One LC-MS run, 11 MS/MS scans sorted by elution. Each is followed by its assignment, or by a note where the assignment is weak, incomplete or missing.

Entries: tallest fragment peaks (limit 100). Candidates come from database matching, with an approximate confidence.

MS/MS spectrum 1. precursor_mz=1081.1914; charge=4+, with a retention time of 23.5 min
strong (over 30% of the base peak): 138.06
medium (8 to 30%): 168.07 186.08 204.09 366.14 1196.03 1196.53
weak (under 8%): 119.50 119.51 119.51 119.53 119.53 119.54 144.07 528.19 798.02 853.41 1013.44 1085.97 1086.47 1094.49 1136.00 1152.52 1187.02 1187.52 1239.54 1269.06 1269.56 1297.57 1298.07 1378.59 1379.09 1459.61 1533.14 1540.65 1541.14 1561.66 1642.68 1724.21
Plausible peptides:
1. [+304.2071]-GPN[+2133.7717]C[+57.0215]SEPEC[+57.0215]PGNC[+57.0215]HLR, 90%
What each peak is:
138.06	oxonium HexNAc fragment
144.07	oxonium HexNAc fragment
168.07	oxonium HexNAc-2H2O
186.08	oxonium HexNAc-H2O
204.09	oxonium HexNAc
366.14	oxonium HexHexNAc
528.19	oxonium Hex2HexNAc
853.41	y7
1013.44	y8
1094.49	Y0^2+
1196.03	Y1^2+
1196.53	Y1^2+ isotope
1239.54	y10
1269.06	Y1+Fuc^2+
1269.56	Y1+Fuc^2+ isotope
1297.57	Y2^2+
1298.07	Y2^2+ isotope
1378.59	Y3^2+
1459.61	Y4^2+
1540.65	Y5^2+
1541.14	Y5^2+ isotope

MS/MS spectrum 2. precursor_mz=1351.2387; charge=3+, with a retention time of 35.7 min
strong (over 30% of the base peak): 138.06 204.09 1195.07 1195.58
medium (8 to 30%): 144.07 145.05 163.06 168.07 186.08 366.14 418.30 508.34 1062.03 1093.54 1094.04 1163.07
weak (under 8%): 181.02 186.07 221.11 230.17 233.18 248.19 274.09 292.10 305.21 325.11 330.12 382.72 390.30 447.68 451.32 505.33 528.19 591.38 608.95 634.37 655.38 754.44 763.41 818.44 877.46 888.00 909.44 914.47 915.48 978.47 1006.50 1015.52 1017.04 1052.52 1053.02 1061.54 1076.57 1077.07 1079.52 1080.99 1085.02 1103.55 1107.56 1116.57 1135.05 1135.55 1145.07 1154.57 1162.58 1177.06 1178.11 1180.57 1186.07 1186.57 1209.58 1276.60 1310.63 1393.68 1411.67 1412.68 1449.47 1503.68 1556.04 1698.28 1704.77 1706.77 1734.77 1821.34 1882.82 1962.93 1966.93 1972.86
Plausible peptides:
1. [+304.2071]-ISEENETTC[+57.0215]YM[+15.9949]GK[+304.2071] plus an N-glycan near 1865 Da; its composition is open, taking the precursor as the M+1 isotope peak, 90%
What each peak is:
138.06	oxonium HexNAc fragment
144.07	oxonium HexNAc fragment
168.07	oxonium HexNAc-2H2O
186.08	oxonium HexNAc-H2O
204.09	oxonium HexNAc
305.21	intact tag
366.14	oxonium HexHexNAc
390.30	a1
418.30	b1
451.32	y1
505.33	b2
508.34	y2
528.19	oxonium Hex2HexNAc
591.38	y3-64
634.37	b3
655.38	y3
754.44	y4-64
763.41	b4
818.44	y4
877.46	b5
914.47	y5-64
978.47	y5
1006.50	b6
1015.52	y6-64
1079.52	y6
1093.54	Y0^2+
1094.04	Y0^2+ isotope
1107.56	b7
1116.57	y7-64
1180.57	y7
1195.07	Y1^2+
1195.58	Y1^2+ isotope
1704.77	y12-64

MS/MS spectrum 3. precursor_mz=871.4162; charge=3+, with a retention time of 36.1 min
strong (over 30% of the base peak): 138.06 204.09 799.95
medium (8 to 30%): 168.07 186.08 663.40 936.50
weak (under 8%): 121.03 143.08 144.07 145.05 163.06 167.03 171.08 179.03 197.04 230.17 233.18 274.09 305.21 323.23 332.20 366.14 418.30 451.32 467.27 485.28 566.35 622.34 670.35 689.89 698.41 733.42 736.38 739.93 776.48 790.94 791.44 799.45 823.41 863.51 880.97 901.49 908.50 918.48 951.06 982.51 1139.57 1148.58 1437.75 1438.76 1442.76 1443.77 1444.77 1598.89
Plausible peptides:
1. [+304.2071]-N[+1216.4229]NSIPDK[+304.2071], 90%
What each peak is:
138.06	oxonium HexNAc fragment
144.07	oxonium HexNAc fragment
168.07	oxonium HexNAc-2H2O
186.08	oxonium HexNAc-H2O
204.09	oxonium HexNAc
305.21	intact tag
332.20	y3^2+
366.14	oxonium HexHexNAc
451.32	y1
566.35	y2
663.40	y3
698.41	Y0^2+
733.42	b4
776.48	y4
799.95	Y1^2+
863.51	y5
901.49	Y2^2+
982.51	Y3^2+
1598.89	Y1

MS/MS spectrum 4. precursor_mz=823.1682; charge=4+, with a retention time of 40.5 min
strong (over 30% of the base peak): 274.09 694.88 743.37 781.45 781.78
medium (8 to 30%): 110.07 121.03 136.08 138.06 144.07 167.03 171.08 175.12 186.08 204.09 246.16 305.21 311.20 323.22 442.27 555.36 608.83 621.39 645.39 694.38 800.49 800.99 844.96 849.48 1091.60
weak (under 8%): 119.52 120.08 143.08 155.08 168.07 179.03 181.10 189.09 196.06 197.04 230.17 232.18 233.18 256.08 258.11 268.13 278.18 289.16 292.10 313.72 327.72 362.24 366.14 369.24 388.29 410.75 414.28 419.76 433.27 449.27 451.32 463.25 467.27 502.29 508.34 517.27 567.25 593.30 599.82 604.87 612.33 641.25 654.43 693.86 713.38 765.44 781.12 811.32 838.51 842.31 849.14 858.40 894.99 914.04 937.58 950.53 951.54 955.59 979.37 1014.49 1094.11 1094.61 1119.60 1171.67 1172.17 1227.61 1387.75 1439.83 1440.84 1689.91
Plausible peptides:
1. [+304.2071]-HLVTTVPK[+304.2071]DPEAAEAR + O-linked sugar of composition HexNAc1Hex1NeuAc2 (+947.323 Da) (site open), 90%
What each peak is:
110.07	imm. H
138.06	oxonium HexNAc fragment
143.08	internal-AA
144.07	oxonium HexNAc fragment
168.07	oxonium HexNAc-2H2O
175.12	y1
186.08	oxonium HexNAc-H2O
204.09	oxonium HexNAc
246.16	y2
274.09	oxonium NeuAc-H2O
278.18	b2^2+
292.10	oxonium NeuAc
305.21	intact tag
327.72	b3^2+
366.14	oxonium HexHexNAc
369.24	b4-18^2+
414.28	a1
419.76	b5-18^2+
442.27	b1
463.25	y10^3+
517.27	y5
555.36	b2
645.39	internal-PK[+304.2071]D
654.43	b3
694.38	y10^2+
694.88	y10^2+ isotope
743.37	y7
781.45	Y0^3+
781.78	Y0^3+ isotope
800.49	b9^2+
800.99	b9^2+ isotope
838.51	b5-18
844.96	y13^2+
849.14	Y1^3+
858.40	y8
937.58	b6-18
955.59	b6
1171.67	Y0^2+
1172.17	Y0^2+ isotope
1387.75	y10

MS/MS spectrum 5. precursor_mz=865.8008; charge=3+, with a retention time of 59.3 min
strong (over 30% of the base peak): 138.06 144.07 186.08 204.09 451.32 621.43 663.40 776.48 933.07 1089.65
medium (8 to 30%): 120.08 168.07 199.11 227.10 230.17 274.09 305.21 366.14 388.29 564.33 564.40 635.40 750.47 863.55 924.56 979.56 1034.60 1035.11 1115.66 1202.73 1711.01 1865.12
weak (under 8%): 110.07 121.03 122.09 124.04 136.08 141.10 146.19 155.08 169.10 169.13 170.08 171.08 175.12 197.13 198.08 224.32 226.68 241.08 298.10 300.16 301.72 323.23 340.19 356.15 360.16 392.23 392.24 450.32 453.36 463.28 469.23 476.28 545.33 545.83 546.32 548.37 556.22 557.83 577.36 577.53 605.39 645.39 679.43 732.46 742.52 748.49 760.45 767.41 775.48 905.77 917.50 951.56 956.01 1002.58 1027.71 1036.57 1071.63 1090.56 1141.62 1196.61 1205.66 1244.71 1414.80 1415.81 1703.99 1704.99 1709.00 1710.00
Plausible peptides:
1. [+304.2071]-SATVIPEIEGIK[+304.2071], carrying O-linked sugar of composition HexNAc2Hex2 (+730.264 Da) at an undetermined site, 90%
What each peak is:
138.06	oxonium HexNAc fragment
144.07	oxonium HexNAc fragment
168.07	oxonium HexNAc-2H2O
186.08	oxonium HexNAc-H2O
199.11	internal-PE-28
204.09	oxonium HexNAc
227.10	internal-PE
300.16	internal-IEG
305.21	intact tag
340.19	internal-IPE
366.14	oxonium HexHexNAc
392.24	b1
451.32	y1
463.28	b2
469.23	internal-PEIE
545.33	y7^2+
545.83	y7^2+ isotope
546.32	b3-18
564.33	b3
564.40	y2
621.43	y3
635.40	a4
645.39	b4-18
663.40	b4
732.46	y4-18
748.49	a5
750.47	y4
776.48	b5
863.55	y5
933.07	Y0^2+
1002.58	b7
1034.60	Y1^2+
1035.11	Y1^2+ isotope
1071.63	y7-18
1089.65	y7
1115.66	b8
1202.73	y8
1244.71	b9
1414.80	b11
1415.81	b11 isotope
1865.12	Y0

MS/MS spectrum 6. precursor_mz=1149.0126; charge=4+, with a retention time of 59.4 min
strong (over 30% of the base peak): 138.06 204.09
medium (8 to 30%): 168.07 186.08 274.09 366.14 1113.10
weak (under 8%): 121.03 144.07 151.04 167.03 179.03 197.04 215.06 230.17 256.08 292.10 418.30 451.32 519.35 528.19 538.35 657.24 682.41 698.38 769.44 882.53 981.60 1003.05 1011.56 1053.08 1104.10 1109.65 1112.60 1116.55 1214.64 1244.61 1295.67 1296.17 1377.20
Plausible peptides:
1. [+304.2071]-ITYSIVQTN[+2569.9046]C[+57.0215]SK[+304.2071] as its M+1 isotope, 90%
What each peak is:
138.06	oxonium HexNAc fragment
144.07	oxonium HexNAc fragment
168.07	oxonium HexNAc-2H2O
186.08	oxonium HexNAc-H2O
204.09	oxonium HexNAc
274.09	oxonium NeuAc-H2O
292.10	oxonium NeuAc
366.14	oxonium HexHexNAc
418.30	b1
451.32	y1
519.35	b2
528.19	oxonium Hex2HexNAc
538.35	y2
657.24	oxonium HexHexNAcNeuAc
682.41	b3
698.38	y3
769.44	b4
882.53	b5
981.60	b6
1011.56	Y0^2+
1109.65	b7
1113.10	Y1^2+
1214.64	Y2^2+
1295.67	Y3^2+
1296.17	Y3^2+ isotope

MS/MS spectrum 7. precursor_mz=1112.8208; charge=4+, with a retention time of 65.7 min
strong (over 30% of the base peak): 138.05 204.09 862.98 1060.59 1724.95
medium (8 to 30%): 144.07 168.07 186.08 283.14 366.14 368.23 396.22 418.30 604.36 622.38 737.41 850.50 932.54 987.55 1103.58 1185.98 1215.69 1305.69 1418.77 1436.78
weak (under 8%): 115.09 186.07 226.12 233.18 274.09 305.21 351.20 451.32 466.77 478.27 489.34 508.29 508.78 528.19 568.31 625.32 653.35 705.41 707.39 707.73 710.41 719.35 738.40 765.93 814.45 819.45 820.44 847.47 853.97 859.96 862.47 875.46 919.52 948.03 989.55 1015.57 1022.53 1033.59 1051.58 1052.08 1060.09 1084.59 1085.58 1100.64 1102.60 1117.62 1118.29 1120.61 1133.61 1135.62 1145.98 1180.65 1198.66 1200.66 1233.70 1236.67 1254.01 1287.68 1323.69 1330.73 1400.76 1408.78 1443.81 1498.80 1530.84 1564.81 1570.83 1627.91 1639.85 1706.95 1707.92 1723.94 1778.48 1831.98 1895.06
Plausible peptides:
1. [+304.2071]-IADTN[+1095.3966]ITSIPQGLPPSLTELHLDGNK[+304.2071], 90%
What each peak is:
138.05	oxonium HexNAc fragment
144.07	oxonium HexNAc fragment
168.07	oxonium HexNAc-2H2O
186.08	oxonium HexNAc-H2O
204.09	oxonium HexNAc
226.12	internal-PQ
283.14	internal-PQG
305.21	intact tag
366.14	oxonium HexHexNAc
396.22	internal-IPQG
418.30	b1
451.32	y1
489.34	b2
528.19	oxonium Hex2HexNAc
604.36	b3
622.38	y3
625.32	internal-PPSLTE
705.41	b4
707.39	y17^3+
707.73	y17^3+ isotope
737.41	y4
765.93	y11^2+
814.45	y12^2+
819.45	b5
850.50	y5
853.97	y13-18^2+
862.98	y13^2+
919.52	y14^2+
932.54	b6
948.03	y15^2+
987.55	y6
1015.57	b7-18
1033.59	b7
1051.58	y17-18^2+
1052.08	y17-17^2+
1060.59	y17^2+
1100.64	y7
1102.60	b8-18
1118.29	Y0^3+
1120.61	b8
1185.98	Y1^3+
1215.69	b9-18
1233.70	b9
1443.81	y10
1498.80	b12-17
1530.84	y11
1627.91	y12
1706.95	y13-18
1707.92	y13-17
1724.95	y13
1778.48	Y1^2+
1895.06	y15

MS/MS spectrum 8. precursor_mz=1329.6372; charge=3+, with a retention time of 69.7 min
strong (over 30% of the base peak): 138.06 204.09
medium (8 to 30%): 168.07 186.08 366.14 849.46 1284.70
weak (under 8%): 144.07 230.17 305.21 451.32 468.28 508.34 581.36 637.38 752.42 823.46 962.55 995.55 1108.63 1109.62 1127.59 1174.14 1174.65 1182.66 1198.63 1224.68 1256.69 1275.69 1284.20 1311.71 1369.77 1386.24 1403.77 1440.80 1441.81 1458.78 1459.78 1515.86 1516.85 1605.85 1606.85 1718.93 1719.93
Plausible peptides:
1. [+304.2071]-YLGN[+1622.5816]ATAIFFLPDEGK[+304.2071], 90%
What each peak is:
138.06	oxonium HexNAc fragment
144.07	oxonium HexNAc fragment
168.07	oxonium HexNAc-2H2O
186.08	oxonium HexNAc-H2O
204.09	oxonium HexNAc
305.21	intact tag
366.14	oxonium HexHexNAc
451.32	y1
468.28	b1
508.34	y2
581.36	b2
637.38	y3
752.42	b4
823.46	b5
849.46	y5
962.55	y6
995.55	b7
1108.63	b8
1109.62	y7
1182.66	Y0^2+
1256.69	y8
1284.20	Y1^2+
1284.70	Y1^2+ isotope
1369.77	y9
1440.80	y10
1441.81	y10 isotope
1515.86	b11
1516.85	b11 isotope

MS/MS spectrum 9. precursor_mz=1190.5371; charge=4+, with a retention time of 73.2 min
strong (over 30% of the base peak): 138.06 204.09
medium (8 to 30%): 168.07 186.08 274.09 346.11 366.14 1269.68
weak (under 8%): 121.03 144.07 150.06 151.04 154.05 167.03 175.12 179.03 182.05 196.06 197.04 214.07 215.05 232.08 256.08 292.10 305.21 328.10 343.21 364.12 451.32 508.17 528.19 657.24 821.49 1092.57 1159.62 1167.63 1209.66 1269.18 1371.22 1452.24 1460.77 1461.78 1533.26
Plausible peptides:
1. [+304.2071]-GPNLTSPASITFTTGLEAPR, glycosylated (about 2425 Da of glycan, composition uncertain), 90%
What each peak is:
138.06	oxonium HexNAc fragment
144.07	oxonium HexNAc fragment
168.07	oxonium HexNAc-2H2O
175.12	y1
186.08	oxonium HexNAc-H2O
204.09	oxonium HexNAc
274.09	oxonium NeuAc-H2O
292.10	oxonium NeuAc
305.21	intact tag
343.21	y3
366.14	oxonium HexHexNAc
528.19	oxonium Hex2HexNAc
657.24	oxonium HexHexNAcNeuAc
1092.57	y10
1167.63	Y0^2+
1269.18	Y1^2+
1269.68	Y1^2+ isotope
1460.77	y14
1461.78	y14 isotope

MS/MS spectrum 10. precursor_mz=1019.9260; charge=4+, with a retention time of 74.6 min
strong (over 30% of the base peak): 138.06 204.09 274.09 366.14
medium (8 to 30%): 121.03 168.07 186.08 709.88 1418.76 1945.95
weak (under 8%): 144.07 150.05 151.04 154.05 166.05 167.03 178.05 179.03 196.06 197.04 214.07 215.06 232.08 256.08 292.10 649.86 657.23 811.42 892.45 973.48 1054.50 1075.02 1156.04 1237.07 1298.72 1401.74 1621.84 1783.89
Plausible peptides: unknown

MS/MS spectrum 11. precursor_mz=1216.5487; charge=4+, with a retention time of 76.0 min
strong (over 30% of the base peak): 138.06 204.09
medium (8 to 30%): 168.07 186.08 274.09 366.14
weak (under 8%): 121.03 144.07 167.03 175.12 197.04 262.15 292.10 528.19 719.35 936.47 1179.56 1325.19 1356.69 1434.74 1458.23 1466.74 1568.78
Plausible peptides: unidentified

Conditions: organism=Homo sapiens. Sample details: material: aortic valve leaflet; extract: guanidine HCl extract, glycopeptide enriched (HILIC-Z); multiplexed groups: control valve, noncalcified and calcified regions of diseased valve, pooled reference. Cleavage enzyme: trypsin. Note that the data were acquired on Orbitrap Ascend with HCD fragmentation.